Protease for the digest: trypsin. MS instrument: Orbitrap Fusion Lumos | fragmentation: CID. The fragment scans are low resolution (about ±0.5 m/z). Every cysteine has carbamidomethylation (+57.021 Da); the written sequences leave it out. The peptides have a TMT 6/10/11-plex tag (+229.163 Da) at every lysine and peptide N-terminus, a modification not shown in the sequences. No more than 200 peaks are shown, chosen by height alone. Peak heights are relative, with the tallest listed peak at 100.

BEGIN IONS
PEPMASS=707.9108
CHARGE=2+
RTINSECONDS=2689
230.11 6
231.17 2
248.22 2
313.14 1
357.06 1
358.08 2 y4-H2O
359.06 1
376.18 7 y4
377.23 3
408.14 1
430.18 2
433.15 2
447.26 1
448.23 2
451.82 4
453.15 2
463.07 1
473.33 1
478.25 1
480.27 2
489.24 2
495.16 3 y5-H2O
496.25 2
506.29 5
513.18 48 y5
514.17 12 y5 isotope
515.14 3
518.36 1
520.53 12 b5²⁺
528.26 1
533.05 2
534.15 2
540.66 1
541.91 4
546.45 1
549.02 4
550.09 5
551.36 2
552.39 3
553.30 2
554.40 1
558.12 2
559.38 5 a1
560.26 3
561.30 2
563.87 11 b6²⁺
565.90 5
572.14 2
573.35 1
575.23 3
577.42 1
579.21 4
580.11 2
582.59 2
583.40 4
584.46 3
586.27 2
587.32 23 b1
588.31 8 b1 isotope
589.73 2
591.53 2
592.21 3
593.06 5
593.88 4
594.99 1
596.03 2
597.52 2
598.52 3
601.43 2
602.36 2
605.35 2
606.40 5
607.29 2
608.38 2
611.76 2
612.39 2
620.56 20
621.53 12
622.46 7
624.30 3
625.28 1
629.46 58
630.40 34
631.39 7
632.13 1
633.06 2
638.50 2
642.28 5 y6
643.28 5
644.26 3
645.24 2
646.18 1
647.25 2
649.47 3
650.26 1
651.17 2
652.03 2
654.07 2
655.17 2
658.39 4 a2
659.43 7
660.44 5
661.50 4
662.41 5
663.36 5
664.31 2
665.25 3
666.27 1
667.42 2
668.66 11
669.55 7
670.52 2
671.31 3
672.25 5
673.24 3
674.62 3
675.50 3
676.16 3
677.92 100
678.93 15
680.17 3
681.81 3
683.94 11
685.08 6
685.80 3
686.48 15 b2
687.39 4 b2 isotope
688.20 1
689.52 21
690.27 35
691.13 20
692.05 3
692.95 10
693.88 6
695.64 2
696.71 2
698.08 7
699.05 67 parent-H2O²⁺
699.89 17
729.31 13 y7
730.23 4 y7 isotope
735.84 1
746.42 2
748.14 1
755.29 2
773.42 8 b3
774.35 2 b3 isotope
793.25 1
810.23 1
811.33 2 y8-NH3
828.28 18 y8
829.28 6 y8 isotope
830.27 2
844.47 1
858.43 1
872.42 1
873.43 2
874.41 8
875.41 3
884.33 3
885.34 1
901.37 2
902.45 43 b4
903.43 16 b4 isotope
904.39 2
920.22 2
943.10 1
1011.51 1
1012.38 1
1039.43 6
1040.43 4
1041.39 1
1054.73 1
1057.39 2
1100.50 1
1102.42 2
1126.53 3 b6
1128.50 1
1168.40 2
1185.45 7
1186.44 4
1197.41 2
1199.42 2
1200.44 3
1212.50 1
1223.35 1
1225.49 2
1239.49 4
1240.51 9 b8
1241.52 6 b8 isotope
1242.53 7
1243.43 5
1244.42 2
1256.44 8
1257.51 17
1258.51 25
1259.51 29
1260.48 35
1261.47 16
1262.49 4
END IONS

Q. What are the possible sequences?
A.
1. KVSEHSGGR - 99%

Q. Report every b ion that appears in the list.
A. b1, b2, b3, b4, b5, b6 and b8.

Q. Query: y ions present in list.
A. y4, y5, y6, y7 and y8.

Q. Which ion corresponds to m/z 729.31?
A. The m/z 729.31 peak is y7, meaning the last 7 residues (SEHSGGR), charge 1+.

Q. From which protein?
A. Thioredoxin domain-containing protein 5 (TXNDC5, Q8NBS9, Homo sapiens), residues 407 to 415.